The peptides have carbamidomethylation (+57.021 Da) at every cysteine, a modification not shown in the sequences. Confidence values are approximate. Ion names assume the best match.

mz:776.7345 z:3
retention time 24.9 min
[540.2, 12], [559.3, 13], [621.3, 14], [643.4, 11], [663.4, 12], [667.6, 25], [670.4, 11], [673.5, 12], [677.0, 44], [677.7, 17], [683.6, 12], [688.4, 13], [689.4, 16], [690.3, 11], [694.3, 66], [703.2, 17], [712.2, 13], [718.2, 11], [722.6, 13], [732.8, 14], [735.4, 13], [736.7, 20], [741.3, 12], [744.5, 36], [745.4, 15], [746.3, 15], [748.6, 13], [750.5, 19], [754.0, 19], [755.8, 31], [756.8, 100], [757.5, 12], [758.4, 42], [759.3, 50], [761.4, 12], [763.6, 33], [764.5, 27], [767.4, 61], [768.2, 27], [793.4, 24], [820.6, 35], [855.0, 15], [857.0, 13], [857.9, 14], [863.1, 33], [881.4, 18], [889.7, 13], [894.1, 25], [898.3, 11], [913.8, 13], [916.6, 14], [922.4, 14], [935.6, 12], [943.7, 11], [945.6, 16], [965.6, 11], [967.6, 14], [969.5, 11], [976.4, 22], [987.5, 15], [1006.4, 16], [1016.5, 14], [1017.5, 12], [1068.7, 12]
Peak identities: 621.3 is y5, 689.4 is b5, 735.4 is y12++, 758.4 is y6, 820.6 is y14++, 945.6 is y16++, 969.5 is y8, 987.5 is b8
Peptide: YFQHLLGKQEDNPHVALYR, probability 90%
Mods: none; Elemental formula: C107H158N30O29; Theoretical neutral mass: 2327.1811 Da; Mass error: +0.2 ppm; Explained intensity: 12%; Backbone bonds with an ion: 7 of 18; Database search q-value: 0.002; From protein: Hypoxia up-regulated protein 1 (HYOU1, A0A9L0R567); Location: 108-126; Protein's organism: Equus caballus; Residues whose order the peaks leave open: Y1-Q3, H4-L5, L6-G7, Q9-D11, N12-P13, V15-R19

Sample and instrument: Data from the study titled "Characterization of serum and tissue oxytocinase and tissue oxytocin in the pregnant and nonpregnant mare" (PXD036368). Taxon: Equus caballus. The proteins underwent trypsin digestion. Measured on Orbitrap Fusion. Fragment m/z values are accurate only to about 0.5.